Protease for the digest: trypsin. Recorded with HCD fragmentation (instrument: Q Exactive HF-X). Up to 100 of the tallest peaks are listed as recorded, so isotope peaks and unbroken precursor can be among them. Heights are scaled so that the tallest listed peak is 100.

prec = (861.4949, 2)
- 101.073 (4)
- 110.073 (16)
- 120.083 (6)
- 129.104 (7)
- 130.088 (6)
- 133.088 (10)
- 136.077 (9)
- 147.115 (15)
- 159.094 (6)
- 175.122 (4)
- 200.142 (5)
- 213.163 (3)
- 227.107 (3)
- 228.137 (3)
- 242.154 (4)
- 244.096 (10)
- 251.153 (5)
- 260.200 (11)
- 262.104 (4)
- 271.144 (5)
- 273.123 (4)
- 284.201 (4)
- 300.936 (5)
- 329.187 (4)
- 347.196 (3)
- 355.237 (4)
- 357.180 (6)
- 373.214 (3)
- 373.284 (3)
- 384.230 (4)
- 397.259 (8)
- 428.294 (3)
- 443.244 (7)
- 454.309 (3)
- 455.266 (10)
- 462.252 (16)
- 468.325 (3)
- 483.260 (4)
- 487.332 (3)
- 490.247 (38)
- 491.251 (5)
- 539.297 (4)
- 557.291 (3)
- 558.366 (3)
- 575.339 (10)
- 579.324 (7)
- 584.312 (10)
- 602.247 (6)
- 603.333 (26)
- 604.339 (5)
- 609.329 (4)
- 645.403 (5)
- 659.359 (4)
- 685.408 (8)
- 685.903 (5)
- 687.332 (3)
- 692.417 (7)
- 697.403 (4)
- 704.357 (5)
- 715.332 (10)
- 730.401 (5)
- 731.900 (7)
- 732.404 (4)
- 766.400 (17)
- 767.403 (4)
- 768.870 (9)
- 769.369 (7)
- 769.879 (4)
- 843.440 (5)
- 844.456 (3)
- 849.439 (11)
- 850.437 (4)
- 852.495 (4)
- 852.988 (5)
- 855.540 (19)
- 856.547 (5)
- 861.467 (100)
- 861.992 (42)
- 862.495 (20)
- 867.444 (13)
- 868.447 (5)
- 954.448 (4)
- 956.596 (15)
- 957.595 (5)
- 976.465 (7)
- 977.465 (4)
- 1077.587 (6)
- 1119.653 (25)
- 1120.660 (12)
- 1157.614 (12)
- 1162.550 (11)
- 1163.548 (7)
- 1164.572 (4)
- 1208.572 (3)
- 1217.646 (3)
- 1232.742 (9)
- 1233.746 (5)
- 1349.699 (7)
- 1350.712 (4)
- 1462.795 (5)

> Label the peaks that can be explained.
101.073,imm Q
110.073,imm H
129.104,y1-H2O
130.088,y1-NH3
136.077,imm Y
147.115,y1
200.142,int NL-CO
228.137,int NL
242.154,int LQ
251.153,int HL
260.200,y2
273.123,int SAN
373.284,y3
462.252,a4
483.260,int PISAN
487.332,y4
490.247,b4
491.251,b4 M+1
539.297,b9++
558.366,y5
575.339,a5
603.333,b5
604.339,b5 M+1
609.329,b11-H2O++
645.403,y6
685.408,y12++
731.900,b13++
732.404,b13++ M+1
766.400,b6
767.403,b6 M+1
849.439,b7-H2O
850.437,b7-H2O M+1
852.495,precursor-H2O++
852.988,precursor-NH3++
855.540,y8
856.547,y8 M+1
867.444,b7
868.447,b7 M+1
956.596,y9
957.595,y9 M+1
1077.587,b9
1119.653,y10
1120.660,y10 M+1
1217.646,b11-H2O
1232.742,y11
1233.746,y11 M+1
1349.699,b12
1350.712,b12 M+1
1462.795,b13

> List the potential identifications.
(-17.03)-QLQHLYTPISANLIK
Reliability: 99%

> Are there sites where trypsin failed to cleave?
None present.

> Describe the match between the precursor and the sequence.
Calculated m/z: 861.4829; error: +14.0 ppm.

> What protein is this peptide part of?
isochorismate synthase (KII88_06265, A0AB35G0D2, Leuconostoc gelidum), residues 273 to 287.

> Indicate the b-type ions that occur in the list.
b4, b5, b6, b7, b9, b12 and b13.